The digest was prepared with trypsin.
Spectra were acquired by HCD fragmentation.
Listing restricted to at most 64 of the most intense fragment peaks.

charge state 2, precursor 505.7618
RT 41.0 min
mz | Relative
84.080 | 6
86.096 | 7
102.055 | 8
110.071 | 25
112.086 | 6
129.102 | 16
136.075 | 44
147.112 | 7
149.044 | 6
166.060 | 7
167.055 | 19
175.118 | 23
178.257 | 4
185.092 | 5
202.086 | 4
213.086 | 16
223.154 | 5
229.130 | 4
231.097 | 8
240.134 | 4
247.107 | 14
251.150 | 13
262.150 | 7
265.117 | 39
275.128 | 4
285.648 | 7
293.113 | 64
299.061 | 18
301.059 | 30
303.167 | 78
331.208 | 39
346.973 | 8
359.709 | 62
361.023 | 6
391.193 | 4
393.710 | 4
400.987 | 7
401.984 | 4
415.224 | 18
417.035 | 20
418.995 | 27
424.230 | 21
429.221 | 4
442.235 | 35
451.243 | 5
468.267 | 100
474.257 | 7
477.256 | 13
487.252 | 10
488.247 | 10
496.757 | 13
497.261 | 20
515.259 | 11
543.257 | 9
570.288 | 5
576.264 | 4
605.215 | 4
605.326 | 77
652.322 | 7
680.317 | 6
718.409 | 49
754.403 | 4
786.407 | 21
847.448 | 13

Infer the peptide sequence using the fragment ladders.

The precursor m/z of 505.7618 at charge 2+ translates to a neutral mass of 1009.509 Da.

y ladder, starting at 19.018 for water plus a proton, read from the C-terminus:
y1 175.118: +156.100 = R
y? 331.208: +156.090 = possibly R, or G + V
y? 468.267: +137.059 = H
y? 605.326: +137.059 = H
y? 718.409: +113.083 = L/I
y? 847.448: +129.039 = E
Going from the last y ion to the whole peptide (MH+): 163.07 = Y

Stepping through the b ions from the N-terminus, beginning from a proton (1.007):
b2 293.113: +292.106 = possibly E + Y
b4 543.257: +250.144 = possibly H + L/I
b5 680.317: +137.060 = H
The gap from the last b ion to the whole peptide (MH+, less water) is 312.19, which corresponds to possibly R + R

Reading, N- to C-terminus: YELHH<gap 156.090>R (unresolved stretches are given as masses). Mass does not tell L from I, so L stands for either.

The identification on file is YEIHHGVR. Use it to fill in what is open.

156.090: GV, 156.090 by calculation
Total: 1009.509 Da calculated, 1009.509 Da from the precursor.

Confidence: 99%
Peaks accounted for:
* 468.267 = y4
* 303.167 = y5(2+)
* 605.326 = y5
* 293.113 = b2
* 359.709 = y6(2+)
* 718.409 = y6
* 136.075 = immonium Y
* 265.117 = a2
* 331.208 = y3
* 110.071 = immonium H
* 175.118 = y1
* 424.230 = y7(2+)
* 415.224 = y7-H2O(2+)
* 496.757 = precursor-H2O(2+)
* 251.150 = internal IH
* 847.448 = y7
* 515.259 = a4
* 543.257 = b4
* 102.055 = immonium E
* 652.322 = a5
* 86.096 = immonium L/I
* 112.086 = immonium R-NH3
* 680.317 = b5
* 223.154 = internal IH-CO
* 451.243 = y4-NH3